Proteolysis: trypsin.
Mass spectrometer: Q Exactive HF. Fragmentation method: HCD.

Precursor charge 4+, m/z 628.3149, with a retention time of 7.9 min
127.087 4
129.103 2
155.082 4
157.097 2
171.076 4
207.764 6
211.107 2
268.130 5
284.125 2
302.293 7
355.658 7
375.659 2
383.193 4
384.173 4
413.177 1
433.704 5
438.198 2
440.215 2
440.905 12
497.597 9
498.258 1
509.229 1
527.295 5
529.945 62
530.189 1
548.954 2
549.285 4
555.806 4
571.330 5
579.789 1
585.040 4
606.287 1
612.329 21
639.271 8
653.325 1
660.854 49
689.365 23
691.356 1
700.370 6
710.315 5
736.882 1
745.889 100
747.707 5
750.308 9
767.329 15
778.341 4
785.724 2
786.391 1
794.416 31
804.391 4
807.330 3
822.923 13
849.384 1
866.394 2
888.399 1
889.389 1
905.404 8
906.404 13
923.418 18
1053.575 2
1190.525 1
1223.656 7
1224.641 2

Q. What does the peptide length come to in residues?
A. Residue count: 28.

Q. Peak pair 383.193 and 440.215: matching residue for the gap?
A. Here the gap is 57.022, a match for glycine (G) with its residue mass of 57.021.

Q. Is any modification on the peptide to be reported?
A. Yes. On the peptide: oxidation on P3, oxidation on P4, oxidation on P13 and oxidation on P16.

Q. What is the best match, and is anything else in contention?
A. VGP[Oxidation]P[Oxidation]GPSGNAGPP[Oxidation]GPP[Oxidation]GPAGKEGGKGPR - 85%

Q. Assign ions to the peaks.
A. 571.330 = y6; 700.370 = y7; 1053.575 = y11; 527.295 = y11^2+; 555.806 = y12^2+; 1223.656 = y13; 612.329 = y13^2+; 660.854 = y14^2+; 440.905 = y14^3+; 689.365 = y15^2+; 745.889 = y16^2+; 497.597 = y16^3+; 794.416 = y17^2+; 529.945 = y17^3+; 822.923 = y18^2+; 548.954 = y18^3+; 747.707 = y25^3+; 804.391 = y27^3+; 157.097 = b2; 383.193 = b4; 440.215 = b5; 866.394 = b10; 923.418 = b11; 736.882 = y16-H2O^2+; 606.287 = b7-H2O; 778.341 = b9-NH3; 849.384 = b10-NH3; 905.404 = b11-H2O; 906.404 = b11-NH3; 129.103 = a2; 127.087 = int(GP-CO); 155.082 = int(GP); 171.076 = int(GP[Oxidation]); 211.107 = int(PP[Oxidation]); 268.130 = int(P[Oxidation]GP); 284.125 = int(GP[Oxidation]P[Oxidation]); 438.198 = int(P[Oxidation]GPP[Oxidation]G)